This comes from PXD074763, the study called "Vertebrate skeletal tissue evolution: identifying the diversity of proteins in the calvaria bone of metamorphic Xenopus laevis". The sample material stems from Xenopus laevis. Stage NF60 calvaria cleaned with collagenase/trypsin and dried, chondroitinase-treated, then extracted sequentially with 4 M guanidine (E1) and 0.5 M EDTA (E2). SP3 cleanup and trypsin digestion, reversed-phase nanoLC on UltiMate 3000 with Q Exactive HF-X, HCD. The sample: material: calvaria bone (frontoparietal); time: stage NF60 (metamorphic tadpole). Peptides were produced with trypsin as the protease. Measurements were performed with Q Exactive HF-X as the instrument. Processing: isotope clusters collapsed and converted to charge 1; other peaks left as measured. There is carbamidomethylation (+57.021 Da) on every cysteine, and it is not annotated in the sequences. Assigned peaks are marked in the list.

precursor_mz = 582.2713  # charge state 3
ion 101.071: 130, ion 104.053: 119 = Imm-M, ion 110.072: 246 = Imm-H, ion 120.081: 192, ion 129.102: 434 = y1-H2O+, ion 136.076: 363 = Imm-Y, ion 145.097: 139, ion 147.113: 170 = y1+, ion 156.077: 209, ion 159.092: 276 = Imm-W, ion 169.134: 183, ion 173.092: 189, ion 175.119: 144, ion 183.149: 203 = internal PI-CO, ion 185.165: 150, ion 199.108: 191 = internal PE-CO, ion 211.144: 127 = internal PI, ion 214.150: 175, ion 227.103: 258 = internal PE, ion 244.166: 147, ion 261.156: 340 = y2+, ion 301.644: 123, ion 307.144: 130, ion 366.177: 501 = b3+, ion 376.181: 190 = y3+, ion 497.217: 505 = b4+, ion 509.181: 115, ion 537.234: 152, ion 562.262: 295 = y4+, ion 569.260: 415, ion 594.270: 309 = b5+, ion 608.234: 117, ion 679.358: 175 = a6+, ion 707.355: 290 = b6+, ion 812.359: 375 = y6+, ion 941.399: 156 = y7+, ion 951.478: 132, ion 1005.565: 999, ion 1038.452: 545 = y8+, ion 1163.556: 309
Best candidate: LDHMPIPESYWDNK (0.99)
Modifications: none | Elemental formula: C79H113N19O24S | Calculated monoisotopic mass: 1743.7927 Da | Error: -0.3 ppm | Bond coverage: 10 of 13 | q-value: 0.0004 | From protein: Carboxypeptidase Z (cpz.S, A0A1L8HKR1) | Measured neutral mass: 1743.792 Da | Order not fixed by the main ion series: L1-H3, S9-Y10